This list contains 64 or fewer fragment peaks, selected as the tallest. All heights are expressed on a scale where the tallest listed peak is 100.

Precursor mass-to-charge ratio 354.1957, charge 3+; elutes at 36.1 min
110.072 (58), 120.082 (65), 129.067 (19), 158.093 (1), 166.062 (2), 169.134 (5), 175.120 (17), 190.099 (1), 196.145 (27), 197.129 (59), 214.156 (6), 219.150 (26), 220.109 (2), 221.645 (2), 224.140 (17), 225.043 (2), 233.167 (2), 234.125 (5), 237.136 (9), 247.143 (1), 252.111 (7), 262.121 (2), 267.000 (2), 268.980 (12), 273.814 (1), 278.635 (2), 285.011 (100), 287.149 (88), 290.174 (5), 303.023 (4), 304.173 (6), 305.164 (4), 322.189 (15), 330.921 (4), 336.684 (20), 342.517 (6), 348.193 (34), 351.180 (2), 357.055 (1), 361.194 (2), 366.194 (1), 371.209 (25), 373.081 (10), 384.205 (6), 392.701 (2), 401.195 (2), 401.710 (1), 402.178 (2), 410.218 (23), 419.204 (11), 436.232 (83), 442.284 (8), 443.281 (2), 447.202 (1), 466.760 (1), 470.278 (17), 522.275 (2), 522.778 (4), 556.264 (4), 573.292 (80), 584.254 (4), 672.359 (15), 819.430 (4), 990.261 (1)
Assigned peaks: 175.120 y1 +R | 322.189 y2 +F | 436.232 y3 +N | 573.292 y4 +H | 287.149 y4²⁺ | 672.359 y5 +V | 336.684 y5²⁺ | 819.430 y6 +F | 410.218 y6²⁺ | 273.814 y6³⁺ | 466.760 y7²⁺ +I | 158.093 y1-NH3 | 305.164 y2-NH3 | 419.204 y3-NH3 | 556.264 y4-NH3 | 278.635 y4-NH3²⁺ | 401.710 y6-NH3²⁺ | 224.140 b2-H2O | 371.209 b3-H2O | 470.278 b4-H2O | 304.173 b5-H2O²⁺ | 361.194 b6-H2O²⁺ | 214.156 a2 | 348.193 parent-H2O³⁺ | 219.150 internal FV-CO | 234.125 internal NF-CO | 237.136 internal VH | 247.143 internal FV | 252.111 internal HN | 262.121 internal NF | 351.180 internal VHN | 384.205 internal FVH | 110.072 imm. H | 120.082 imm. F
Suggested sequence: QIFVHNFR
Confidence: 0.99
PTMs: none | Calculated mass: 1059.5614 Da | Mass error: +3.6 ppm | Share of listed intensity explained: 69% | Bonds covered: 7 of 7 | Species: Homo sapiens | Residues whose order the peaks leave open: none

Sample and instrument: Biological source: Homo sapiens. Digest: trypsin. These are HCD spectra.